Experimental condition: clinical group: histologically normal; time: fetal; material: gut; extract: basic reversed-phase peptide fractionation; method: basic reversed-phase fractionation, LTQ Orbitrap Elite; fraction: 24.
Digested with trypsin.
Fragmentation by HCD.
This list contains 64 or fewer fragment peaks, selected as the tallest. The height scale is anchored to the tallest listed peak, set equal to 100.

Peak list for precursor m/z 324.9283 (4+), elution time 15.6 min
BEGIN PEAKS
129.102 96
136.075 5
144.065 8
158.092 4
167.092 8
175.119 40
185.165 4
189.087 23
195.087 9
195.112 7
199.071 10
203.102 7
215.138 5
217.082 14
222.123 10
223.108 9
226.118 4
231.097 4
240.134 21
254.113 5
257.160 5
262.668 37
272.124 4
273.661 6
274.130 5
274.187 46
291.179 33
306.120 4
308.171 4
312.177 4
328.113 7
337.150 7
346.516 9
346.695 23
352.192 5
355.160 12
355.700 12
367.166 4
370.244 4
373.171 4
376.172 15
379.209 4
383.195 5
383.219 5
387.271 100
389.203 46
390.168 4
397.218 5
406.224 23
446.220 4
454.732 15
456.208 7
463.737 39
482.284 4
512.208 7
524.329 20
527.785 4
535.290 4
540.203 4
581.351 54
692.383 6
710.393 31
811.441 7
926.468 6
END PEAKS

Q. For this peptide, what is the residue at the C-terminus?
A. Arginine (R).

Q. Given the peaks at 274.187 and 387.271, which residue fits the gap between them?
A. The spacing comes out at 113.084. That corresponds to leucine or isoleucine (L/I), residue mass 113.084.

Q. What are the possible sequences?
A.
1) IEKDTEGHLVR | 0.99

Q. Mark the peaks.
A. 158.092 (y1-NH3), 167.092 (GH-CO internal), 175.119 (y1), 189.087 (DT-CO internal), 195.087 (GH internal), 199.071 (DT-H2O internal), 203.102 (TE-CO internal), 215.138 (a2), 217.082 (DT internal), 231.097 (TE internal), 257.160 (y2-NH3), 262.668 (y4(2+)), 274.187 (y2), 291.179 (y5(2+)), 308.171 (GHL internal), 346.695 (y6-H2O(2+)), 352.192 (y9(3+)), 355.160 (EKD-H2O internal), 355.700 (y6(2+)), 370.244 (y3-NH3), 373.171 (EKD internal), 387.271 (y3), 397.218 (y7-H2O(2+)), 406.224 (y7(2+)), 454.732 (y8-H2O(2+)), 463.737 (y8(2+)), 524.329 (y4), 527.785 (y9(2+)), 581.351 (y5), 692.383 (y6-H2O), 710.393 (y6), 811.441 (y7), 926.468 (y8)

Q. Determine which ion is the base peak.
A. Ion y3 is the peak at m/z 387.271: the last 3 residues (LVR), charge 1+.